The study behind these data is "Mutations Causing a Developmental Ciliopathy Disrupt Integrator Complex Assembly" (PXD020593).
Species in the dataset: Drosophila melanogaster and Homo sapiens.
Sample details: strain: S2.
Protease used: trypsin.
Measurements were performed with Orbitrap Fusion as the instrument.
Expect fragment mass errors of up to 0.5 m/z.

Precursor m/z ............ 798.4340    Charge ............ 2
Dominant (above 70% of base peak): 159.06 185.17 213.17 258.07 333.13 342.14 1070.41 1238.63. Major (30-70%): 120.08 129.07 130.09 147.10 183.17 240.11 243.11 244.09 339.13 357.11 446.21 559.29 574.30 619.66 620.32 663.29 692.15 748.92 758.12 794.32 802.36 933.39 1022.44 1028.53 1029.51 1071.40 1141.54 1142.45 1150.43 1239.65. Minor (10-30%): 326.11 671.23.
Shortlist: {"VLELAHMLDQLWK": "99%"}
Modifications: none | Elemental formula: C74H118N18O19S | Calculated mass: 1594.8541 Da | Mass error: -0.4 ppm | Explained intensity: 56% | Backbone bonds with an ion: 11 of 12 | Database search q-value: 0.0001 | Protein: Probable cleavage and polyadenylation specificity factor subunit 2 (Cpsf100, Q9V3D6) | Measured neutral mass: 1594.853 Da | Order not fixed by the main ion series: L8-D9
Marked peaks: y1-H2O = 129.07; y1 = 147.10; imm(W) = 159.06; a2 = 185.17; b2 = 213.17; y2 = 333.13; b3 = 342.14; y3 = 446.21; y4 = 574.30; b6 = 663.29; y5-H2O = 671.23; y12++ = 748.92; b7 = 794.32; y6 = 802.36; y7 = 933.39; b9 = 1022.44; y8 = 1070.41; y8 M+1 = 1071.40; y9 = 1141.54; y9 M+1 = 1142.45; b10 = 1150.43